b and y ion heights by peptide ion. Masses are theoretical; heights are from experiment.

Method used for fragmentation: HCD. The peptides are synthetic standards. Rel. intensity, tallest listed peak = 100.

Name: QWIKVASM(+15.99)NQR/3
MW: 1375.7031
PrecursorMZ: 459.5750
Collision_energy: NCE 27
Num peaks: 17
175.119 18 y1+
282.632 9 y4++
303.178 17 y2+
315.145 3 b2+
326.148 19 y5++
328.200 6 b5++
361.666 6 y6++
411.200 17 y7++
417.220 67 y3+
475.248 100 y8++
531.790 70 y9++
564.256 26 y4+
624.830 11 y10++
651.288 51 y5+
722.325 49 y6+
821.393 33 y7+
949.488 2 y8+

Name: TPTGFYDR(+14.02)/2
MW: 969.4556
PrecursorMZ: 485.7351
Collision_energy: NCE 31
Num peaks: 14
189.135 21 y1+
199.108 30 b2+
300.155 4 b3+
304.162 4 y2+
307.650 3 y4++
357.177 2 b4+
386.685 2 y6++
435.211 57 y7++
467.225 26 y3+
614.293 20 y4+
671.315 84 y5+
772.362 100 y6+
782.336 12 b7+
869.415 10 y7+

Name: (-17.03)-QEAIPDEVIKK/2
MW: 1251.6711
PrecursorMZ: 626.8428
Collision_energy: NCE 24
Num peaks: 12
147.113 3 y1+
275.208 4 y2+
312.119 16 b3+
388.292 2 y3+
414.745 33 y7++
425.203 26 b4+
471.287 5 y8++
487.360 1 y4+
506.806 3 y9++
616.403 5 y5+
731.430 2 y6+
828.483 100 y7+

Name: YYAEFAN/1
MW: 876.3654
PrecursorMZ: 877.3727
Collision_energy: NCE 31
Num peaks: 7
133.061 22 y1+
204.098 24 y2+
327.134 100 b2+
351.166 16 y3+
398.171 69 b3+
527.214 28 b4+
674.282 8 b5+

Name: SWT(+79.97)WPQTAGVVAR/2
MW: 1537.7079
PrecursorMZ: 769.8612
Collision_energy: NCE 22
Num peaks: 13
175.119 5 y1+
246.156 4 y2+
274.119 13 b2+
345.224 7 y3+
449.759 7 y9++
455.133 13 b3+
501.314 4 y5+
542.799 7 y10++
572.352 4 y6+
641.212 8 b4+
898.510 100 y9+
1084.590 12 y10+
1265.604 5 y11+

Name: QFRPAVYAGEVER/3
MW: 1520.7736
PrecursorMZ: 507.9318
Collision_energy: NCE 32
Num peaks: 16
175.119 36 y1+
300.666 4 b5++
304.162 11 y2+
350.200 5 b6++
403.230 22 y3+
432.235 8 b3+
532.273 13 y4+
589.294 100 y5+
600.325 24 b5+
623.831 3 y11++
660.331 84 y6+
697.365 7 y12++
699.394 72 b6+
823.394 27 y7+
862.457 17 b7+
990.516 3 b9+